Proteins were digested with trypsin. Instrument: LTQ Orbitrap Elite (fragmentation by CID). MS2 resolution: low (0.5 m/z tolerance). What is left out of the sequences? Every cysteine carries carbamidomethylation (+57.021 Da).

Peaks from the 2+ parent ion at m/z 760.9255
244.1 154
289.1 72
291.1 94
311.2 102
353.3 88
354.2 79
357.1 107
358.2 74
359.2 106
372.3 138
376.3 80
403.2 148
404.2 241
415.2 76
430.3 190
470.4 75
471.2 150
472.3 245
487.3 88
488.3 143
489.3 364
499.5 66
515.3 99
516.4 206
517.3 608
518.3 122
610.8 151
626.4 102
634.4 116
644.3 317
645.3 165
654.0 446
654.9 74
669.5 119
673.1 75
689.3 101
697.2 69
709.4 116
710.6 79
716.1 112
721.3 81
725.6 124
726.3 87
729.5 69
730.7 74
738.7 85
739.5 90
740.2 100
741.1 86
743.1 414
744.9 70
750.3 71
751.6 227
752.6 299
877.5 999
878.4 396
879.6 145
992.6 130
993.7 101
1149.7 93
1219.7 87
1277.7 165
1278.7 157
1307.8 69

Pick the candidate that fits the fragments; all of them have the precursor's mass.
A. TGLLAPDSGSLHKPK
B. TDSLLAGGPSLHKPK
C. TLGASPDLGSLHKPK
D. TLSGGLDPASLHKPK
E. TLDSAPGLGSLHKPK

Answer: D
Matching the b and y ions to the spectrum gives 6 for A, 7 for B, 9 for C, 14 for D and 10 for E.

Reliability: high, 99%
Fragment assignments: y2 = 244.1 | b4 = 359.2 | y3 = 372.3 | b7-H2O = 626.4 | b7 = 644.3 | b7 M+1 = 645.3 | y13^2+ = 654.0 | y6 = 709.4 | y8 = 877.5 | y8 M+1 = 878.4 | y9 = 992.6 | y9 M+1 = 993.7 | b12 = 1149.7 | y12 = 1219.7 | b13 = 1277.7 | b13 M+1 = 1278.7